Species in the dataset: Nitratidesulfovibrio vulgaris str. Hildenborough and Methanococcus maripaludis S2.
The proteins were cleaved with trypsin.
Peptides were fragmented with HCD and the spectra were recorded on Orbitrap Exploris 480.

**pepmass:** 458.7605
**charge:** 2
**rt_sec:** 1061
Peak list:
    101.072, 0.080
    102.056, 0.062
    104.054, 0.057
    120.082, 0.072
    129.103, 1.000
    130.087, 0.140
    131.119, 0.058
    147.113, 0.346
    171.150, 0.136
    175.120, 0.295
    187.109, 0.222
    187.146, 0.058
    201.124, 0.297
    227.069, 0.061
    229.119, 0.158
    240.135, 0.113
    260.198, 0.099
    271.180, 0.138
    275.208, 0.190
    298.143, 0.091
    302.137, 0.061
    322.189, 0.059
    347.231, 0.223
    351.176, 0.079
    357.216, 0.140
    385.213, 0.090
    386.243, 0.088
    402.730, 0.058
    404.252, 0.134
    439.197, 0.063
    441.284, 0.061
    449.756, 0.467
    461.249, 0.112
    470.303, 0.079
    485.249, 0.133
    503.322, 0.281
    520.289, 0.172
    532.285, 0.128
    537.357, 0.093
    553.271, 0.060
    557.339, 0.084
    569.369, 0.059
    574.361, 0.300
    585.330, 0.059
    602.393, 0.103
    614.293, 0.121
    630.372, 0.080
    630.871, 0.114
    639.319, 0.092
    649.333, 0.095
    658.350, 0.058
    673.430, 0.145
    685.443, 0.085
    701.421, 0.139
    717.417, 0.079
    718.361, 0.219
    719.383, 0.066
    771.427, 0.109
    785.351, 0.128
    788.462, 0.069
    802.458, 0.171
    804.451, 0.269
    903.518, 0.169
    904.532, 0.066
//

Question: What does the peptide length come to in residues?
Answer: The peptide has 8 residues.

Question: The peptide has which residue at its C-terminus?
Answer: Lysine, i.e. K.

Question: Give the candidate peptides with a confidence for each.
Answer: QDVNISIK
Assignment confidence: confident, 99%
Alternative assignments: none close

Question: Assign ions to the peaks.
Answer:
147.113 → y1
260.198 → y2
347.231 → y3
574.361 → y5
673.430 → y6
788.462 → y7
129.103 → y1-H2O
130.087 → y1-NH3
557.339 → y5-NH3
771.427 → y7-NH3
227.069 → b2-NH3
439.197 → b4-H2O
553.271 → b5-NH3
639.319 → b6-H2O
101.072 → a1
449.756 → parent-H2O²⁺
Probable co-eluting peptide: IKDIVSDVVEKK/3 at m/z 458.28, with y2 275.208, b3 357.216, y3 404.252, b4 470.303, y4 503.322, b5 569.369, y5 602.393, y6 717.417, y7 804.451, y8 903.518